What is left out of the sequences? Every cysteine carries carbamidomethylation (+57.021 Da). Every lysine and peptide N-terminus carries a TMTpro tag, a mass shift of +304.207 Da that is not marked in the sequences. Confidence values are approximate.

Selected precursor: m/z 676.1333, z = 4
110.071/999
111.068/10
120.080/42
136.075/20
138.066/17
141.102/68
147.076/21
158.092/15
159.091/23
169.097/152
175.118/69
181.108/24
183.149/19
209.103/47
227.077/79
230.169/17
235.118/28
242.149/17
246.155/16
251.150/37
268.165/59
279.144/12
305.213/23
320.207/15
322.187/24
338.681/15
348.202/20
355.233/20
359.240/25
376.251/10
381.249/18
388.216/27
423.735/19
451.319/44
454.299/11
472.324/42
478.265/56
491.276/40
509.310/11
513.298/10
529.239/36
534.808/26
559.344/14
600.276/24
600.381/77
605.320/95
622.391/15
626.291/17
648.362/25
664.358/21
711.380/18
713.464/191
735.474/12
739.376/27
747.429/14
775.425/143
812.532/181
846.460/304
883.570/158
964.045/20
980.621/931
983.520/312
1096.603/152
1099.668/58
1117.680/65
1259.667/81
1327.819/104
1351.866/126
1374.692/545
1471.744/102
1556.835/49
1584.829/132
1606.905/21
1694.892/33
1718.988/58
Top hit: ADNAVAHLYDPLHPAVLQLIAR (prob. 0.99)
Formula: C117[13C]7H198N32[15N]2O33
Explained intensity: 87%
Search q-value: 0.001
Neutral mass: 2700.504 Da
Explained peaks: 175.118: y(1), 246.155: y(2), 359.240: y(3), 472.324: y(4), 600.381: y(5), 713.464: y(6), 812.532: y(7), 883.570: y(8), 980.621: y(9), 1117.680: y(10), 559.344: y(10)++, 1327.819: y(12), 1718.988: y(15), 964.045: y(17)++, 376.251: b(1), 491.276: b(2), 605.320: b(3), 775.425: b(5), 846.460: b(6), 983.520: b(7), 1096.603: b(8), 1259.667: b(9), 1374.692: b(10), 1471.744: b(11), 1584.829: b(12), 158.092: y(1)-NH3, 747.429: a(5), 1556.835: a(12), 141.102: internal PA-CO, 169.097: internal PA, 181.108: internal AH-CO, 209.103: internal AH, 235.118: internal HP, 242.149: internal LQ, 251.150: internal HL, 268.165: internal PAV, 322.187: internal AHL, 348.202: internal PLH, 355.233: internal LQL, 381.249: internal PAVL, 454.299: internal VLQL, 509.310: internal PAVLQ, 529.239: internal HLYD, 622.391: internal PAVLQL, 110.071: imm. H, 136.075: imm. Y, 305.213: cleaved tag

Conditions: Digest: trypsin. Acquisition was done on Orbitrap Exploris 480. Peaks come from MaxQuant's processed lists, in which most multiply charged fragments are given as 1+.